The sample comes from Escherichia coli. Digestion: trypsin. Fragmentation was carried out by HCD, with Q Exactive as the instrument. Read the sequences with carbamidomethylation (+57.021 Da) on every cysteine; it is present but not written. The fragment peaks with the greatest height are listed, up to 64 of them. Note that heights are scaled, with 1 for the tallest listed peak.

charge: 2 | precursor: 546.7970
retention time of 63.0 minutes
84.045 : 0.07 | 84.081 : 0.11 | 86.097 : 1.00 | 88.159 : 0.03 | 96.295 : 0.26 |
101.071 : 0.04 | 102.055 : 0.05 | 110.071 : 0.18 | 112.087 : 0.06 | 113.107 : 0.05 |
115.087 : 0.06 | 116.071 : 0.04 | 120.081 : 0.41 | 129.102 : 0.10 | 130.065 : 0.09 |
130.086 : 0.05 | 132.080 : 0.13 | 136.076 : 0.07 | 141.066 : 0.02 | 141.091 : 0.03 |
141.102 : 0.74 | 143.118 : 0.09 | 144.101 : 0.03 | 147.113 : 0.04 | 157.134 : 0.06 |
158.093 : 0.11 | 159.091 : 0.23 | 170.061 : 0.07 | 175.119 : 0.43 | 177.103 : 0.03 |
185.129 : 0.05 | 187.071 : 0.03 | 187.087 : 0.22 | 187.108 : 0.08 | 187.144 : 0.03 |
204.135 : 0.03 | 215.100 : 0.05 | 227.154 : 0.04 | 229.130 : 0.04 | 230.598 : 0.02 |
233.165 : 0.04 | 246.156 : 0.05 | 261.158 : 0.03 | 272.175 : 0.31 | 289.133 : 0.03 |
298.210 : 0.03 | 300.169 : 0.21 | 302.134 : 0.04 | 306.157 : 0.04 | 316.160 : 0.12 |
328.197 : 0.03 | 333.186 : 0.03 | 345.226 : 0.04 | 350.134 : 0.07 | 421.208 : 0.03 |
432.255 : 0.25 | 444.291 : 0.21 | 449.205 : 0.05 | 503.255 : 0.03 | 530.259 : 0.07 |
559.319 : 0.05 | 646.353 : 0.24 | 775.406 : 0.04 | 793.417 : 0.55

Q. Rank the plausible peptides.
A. LWFSDVVAR (confident, 99%)

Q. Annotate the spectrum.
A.
ion	m/z
imm L/I	86.097
imm R-NH3	112.087
imm F	120.081
y1-NH3	158.093
imm W	159.091
y1	175.119
int(DV-CO)	187.108
int(DV)	215.100
y2-NH3	229.130
y2	246.156
a2	272.175
b2	300.169
int(SDV)	302.134
y3-NH3	328.197
y3	345.226
int(FSD)	350.134
y4	444.291
int(FSDV)	449.205
y5	559.319
y6	646.353
y7-H2O	775.406
y7	793.417